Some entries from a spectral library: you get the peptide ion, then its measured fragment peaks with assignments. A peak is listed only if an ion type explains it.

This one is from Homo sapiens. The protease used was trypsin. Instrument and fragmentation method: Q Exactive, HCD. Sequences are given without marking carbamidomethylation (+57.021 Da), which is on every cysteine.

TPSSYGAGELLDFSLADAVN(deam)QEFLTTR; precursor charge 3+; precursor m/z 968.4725
120.081	0.43 [imm F]
173.128	0.03 [internal SL-CO]
175.119	0.11 [y1]
187.071	0.08 [internal GE]
201.123	0.08 [internal SL]
217.098	0.05 [internal FS-H2O]
229.118	0.07 [internal LD]
235.108	0.08 [internal FS]
244.092	0.03 [internal N(deam)Q]
258.108	0.08 [internal QE]
263.103	0.03 [internal DF]
276.166	0.20 [y2]
300.155	0.11 [internal GEL]
332.124	0.23 [internal DFS-H2O]
342.202	0.05 [internal LLD]
350.135	0.03 [internal DFS]
377.214	0.38 [y3]
387.187	0.10 [internal SLAD]
490.297	0.22 [y4]
518.226	0.03 [b5-H2O]
637.365	0.26 [y5]
646.279	0.03 [b7-H2O]
664.291	0.08 [b7]
766.409	0.24 [y6]
832.342	0.04 [b9-H2O]
850.356	0.34 [b9]
877.443	0.08 [y7-NH3]
894.464	0.34 [y7]
945.428	0.11 [b10-H2O]
963.438	0.38 [b10]
992.467	0.04 [y8-NH3]
1009.492	1.00 [y8]
1058.513	0.09 [b11-H2O]
1076.525	0.34 [b11]
1108.560	0.56 [y9]
1173.543	0.04 [b12-H2O]
1179.598	0.33 [y10]
1191.550	0.47 [b12]
1277.602	0.03 [y11-NH3]
1294.627	0.57 [y11]
1338.617	0.10 [b13]
1365.663	0.54 [y12]
1407.637	0.28 [b14-H2O]
1425.656	0.08 [b14]
1478.743	0.08 [y13]
1565.771	0.08 [y14]
Match confidence: confident, 98%

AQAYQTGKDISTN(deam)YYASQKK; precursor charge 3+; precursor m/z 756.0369
101.071	0.13 [imm Q]
129.102	0.52 [y1-H2O]
136.076	0.41 [imm Y]
147.113	0.16 [y1]
172.108	0.09 [a2]
183.076	0.36 [b2-NH3]
200.103	1.00 [b2]
271.140	0.48 [b3]
275.207	0.12 [y2]
490.297	0.25 [y4]
561.335	0.35 [y5]
701.327	0.20 [y12-NH3 2+]
724.402	0.31 [y6]
802.399	0.09 [y14 2+]
852.922	0.28 [y15 2+]
887.461	0.33 [y7]
907.951	0.11 [y16-H2O 2+]
908.442	0.29 [y16-NH3 2+]
916.955	0.13 [y16 2+]
963.451	0.23 [b9]
989.475	0.08 [y17-H2O 2+]
998.483	0.31 [y17 2+]
1002.485	0.27 [y8]
1024.995	0.09 [y18-H2O 2+]
1025.496	0.15 [y18-NH3 2+]
1034.003	0.65 [y18 2+]
1076.530	0.10 [b10]
1103.535	0.22 [y9]
1190.566	0.44 [y10]
1303.652	0.14 [y11]
1418.675	0.20 [y12]
Match confidence: confident, 99%

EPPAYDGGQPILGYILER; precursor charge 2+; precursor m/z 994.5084
101.071	0.06 [imm Q]
136.075	0.05 [imm Y]
141.102	0.08 [internal PA-CO]
169.097	0.18 [internal PA]
175.119	0.09 [y1]
199.107	0.14 [a2]
209.092	0.13 [b2-H2O]
227.102	0.04 [b2]
304.164	0.11 [y2]
306.144	0.29 [b3-H2O]
332.160	0.06 [internal PAY]
377.181	0.31 [b4-H2O]
417.244	0.09 [y3]
447.186	0.15 [internal PAYD]
530.328	0.08 [y4]
540.244	0.19 [b5-H2O]
544.238	0.03 [internal PPAYD]
655.270	0.04 [b6-H2O]
693.390	0.04 [y5]
750.413	0.28 [y6]
863.497	0.19 [y7]
881.459	0.05 [y16 2+]
915.384	0.04 [b9]
929.986	0.20 [y17 2+]
1073.632	1.00 [y9]
1201.692	0.08 [y10]
1258.712	0.10 [y11]
1315.735	0.38 [y12]
1413.738	0.03 [y13-NH3]
1430.760	0.42 [y13]
1593.819	0.15 [y14]
1664.852	0.06 [y15]
1761.915	0.21 [y16]
Match confidence: confident, 99%